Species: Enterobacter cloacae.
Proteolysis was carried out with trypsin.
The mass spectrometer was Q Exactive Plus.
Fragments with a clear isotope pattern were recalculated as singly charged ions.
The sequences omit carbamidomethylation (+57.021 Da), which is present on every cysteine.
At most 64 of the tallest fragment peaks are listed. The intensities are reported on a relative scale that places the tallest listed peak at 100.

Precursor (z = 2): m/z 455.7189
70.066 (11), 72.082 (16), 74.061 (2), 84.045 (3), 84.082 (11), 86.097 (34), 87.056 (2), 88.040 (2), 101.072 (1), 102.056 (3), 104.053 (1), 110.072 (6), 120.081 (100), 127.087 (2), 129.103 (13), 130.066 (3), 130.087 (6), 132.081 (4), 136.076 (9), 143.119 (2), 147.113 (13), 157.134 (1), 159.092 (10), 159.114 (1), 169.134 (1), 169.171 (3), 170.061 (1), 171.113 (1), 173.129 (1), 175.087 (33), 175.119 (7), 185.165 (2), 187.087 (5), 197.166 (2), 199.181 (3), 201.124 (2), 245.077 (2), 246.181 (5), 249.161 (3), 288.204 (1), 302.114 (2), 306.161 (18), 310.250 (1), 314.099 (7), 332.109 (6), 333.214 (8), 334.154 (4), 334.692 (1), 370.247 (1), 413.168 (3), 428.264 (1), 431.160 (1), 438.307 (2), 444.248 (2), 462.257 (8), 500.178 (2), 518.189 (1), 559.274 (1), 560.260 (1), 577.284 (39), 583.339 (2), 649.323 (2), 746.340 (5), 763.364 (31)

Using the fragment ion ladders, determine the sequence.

Converting the precursor at m/z 455.7189 (2+) to neutral mass gives 909.423 Da.

y series (read from the C-terminus; start 19.018, water plus a proton):
y1 147.113: +128.095 = K
y2 246.181: +99.068 = V
y3 333.214: +87.033 = S
y4 462.257: +129.043 = E
y5 577.284: +115.027 = D
y6 763.364: +186.080 = W
Delta (MH+ - last y): 147.07 = F

The matching peptide is FWDESVK; 909.423 Da is its calculated mass.

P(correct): 99%
Labelled peaks:
* 147.11 = y(1)
* 246.18 = y(2)
* 333.21 = y(3)
* 462.26 = y(4)
* 577.28 = y(5)
* 763.36 = y(6)
* 334.15 = b(2)
* 129.10 = y(1)-H2O
* 130.09 = y(1)-NH3
* 444.25 = y(4)-H2O
* 559.27 = y(5)-H2O
* 560.26 = y(5)-NH3
* 746.34 = y(6)-NH3
* 306.16 = a(2)
* 245.08 = int DE
* 302.11 = int WD
* 314.10 = int DES-H2O
* 332.11 = int DES
* 431.16 = int WDE
* 518.19 = int WDES
* 72.08 = imm(V)
* 84.05 = imm(E-H2O)
* 84.08 = imm(K-NH3)
* 88.04 = imm(D)
* 102.06 = imm(E)
* 120.08 = imm(F)
* 159.09 = imm(W)